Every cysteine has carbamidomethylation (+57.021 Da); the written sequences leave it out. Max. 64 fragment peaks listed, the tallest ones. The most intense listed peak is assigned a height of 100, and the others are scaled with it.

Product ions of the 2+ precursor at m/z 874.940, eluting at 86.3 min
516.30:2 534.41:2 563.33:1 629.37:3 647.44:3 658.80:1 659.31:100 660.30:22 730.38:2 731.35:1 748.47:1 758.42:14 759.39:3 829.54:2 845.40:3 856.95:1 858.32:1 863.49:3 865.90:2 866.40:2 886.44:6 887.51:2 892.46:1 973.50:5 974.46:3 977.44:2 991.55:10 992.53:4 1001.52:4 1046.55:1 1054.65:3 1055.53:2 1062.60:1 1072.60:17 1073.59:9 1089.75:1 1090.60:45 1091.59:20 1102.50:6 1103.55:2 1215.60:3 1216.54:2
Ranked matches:
1) TLTFAITDGAVPSNEGR, 0.90
Mods: none
Elemental formula: C75H121N21O27
Calculated mass: 1747.8741 Da
Backbone bonds with an ion: 6 of 16
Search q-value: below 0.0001
Protein match: Alanine--tRNA ligase (AB1Y20_018732, A0AB34JSZ8)
Location: 418-434
Order not fixed by the main ion series: T1-A5, G9-A10, P12-R17
Peak identities: 629.37 -> b6-H2O, 647.44 -> b6, 659.31 -> y6, 660.30 -> y6 M+1, 730.38 -> b7-H2O, 731.35 -> b7-H2O M+1, 758.42 -> y7, 759.39 -> y7 M+1, 845.40 -> b8-H2O, 863.49 -> b8, 886.44 -> y9, 887.51 -> y9 M+1, 973.50 -> b10-H2O, 974.46 -> b10-H2O M+1, 991.55 -> b10, 992.53 -> b10 M+1, 1001.52 -> y10, 1072.60 -> b11-H2O, 1073.59 -> b11-H2O M+1, 1090.60 -> b11, 1091.59 -> b11 M+1, 1102.50 -> y11, 1103.55 -> y11 M+1, 1215.60 -> y12, 1216.54 -> y12 M+1

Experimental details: The analysed material came from Prymnesium parvum. Sample details: strain: 12B1; material: lyophilized cell pellet; extract: tryptic peptides (urea/SDS lysate). The protease used was trypsin. Data were collected with CID fragmentation on Orbitrap Fusion. Expect fragment mass errors of up to 0.5 m/z.